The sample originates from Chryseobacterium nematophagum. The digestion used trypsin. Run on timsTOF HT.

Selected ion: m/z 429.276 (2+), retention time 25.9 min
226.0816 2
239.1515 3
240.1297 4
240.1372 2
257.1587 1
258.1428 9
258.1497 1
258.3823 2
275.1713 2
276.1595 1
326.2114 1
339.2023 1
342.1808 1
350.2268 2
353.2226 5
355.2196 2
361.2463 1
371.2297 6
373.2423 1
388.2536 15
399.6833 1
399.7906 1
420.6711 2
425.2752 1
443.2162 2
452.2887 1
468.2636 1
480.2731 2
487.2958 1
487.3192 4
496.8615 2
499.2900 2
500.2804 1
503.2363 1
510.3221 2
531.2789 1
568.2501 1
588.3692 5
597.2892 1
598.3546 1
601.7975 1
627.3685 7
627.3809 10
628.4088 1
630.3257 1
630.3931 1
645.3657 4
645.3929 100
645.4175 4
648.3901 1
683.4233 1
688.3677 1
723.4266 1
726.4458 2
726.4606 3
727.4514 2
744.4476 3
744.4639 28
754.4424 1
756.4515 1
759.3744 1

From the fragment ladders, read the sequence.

For precursor m/z 429.276 and charge 2+: neutral mass 856.537 Da.

The y ions, taken from the C-terminus, build up from water plus a proton (19.018):
y2 275.1713: +256.1535 = possibly K + Q (order not shown)
y3 388.2536: +113.0823 = L/I
y4 487.3192: +99.0656 = V
y5 588.3692: +101.0500 = T
y6 645.3929: +57.0237 = G
y7 744.4639: +99.0710 = V
Gap from the last y ion to MH+: 113.08 = L/I

These steps get as far as LVGTVL{256.1535}, leaving the gaps open. Each L may be isoleucine.

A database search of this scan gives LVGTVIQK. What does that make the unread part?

Gap 256.1535 -> QK (256.154)
Whole peptide: calculated 856.538 Da, measured 856.537.

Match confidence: 99%
Fragment ions: y2 275.17 | y3 388.25 | y4 487.32 | y5 588.37 | y6 645.39 | y7 744.46 | b4 371.23 | y2-H2O 257.16 | y2-NH3 258.14 | y6-H2O 627.38 | y7-H2O 726.45 | b4-H2O 353.22 | b5-H2O 452.29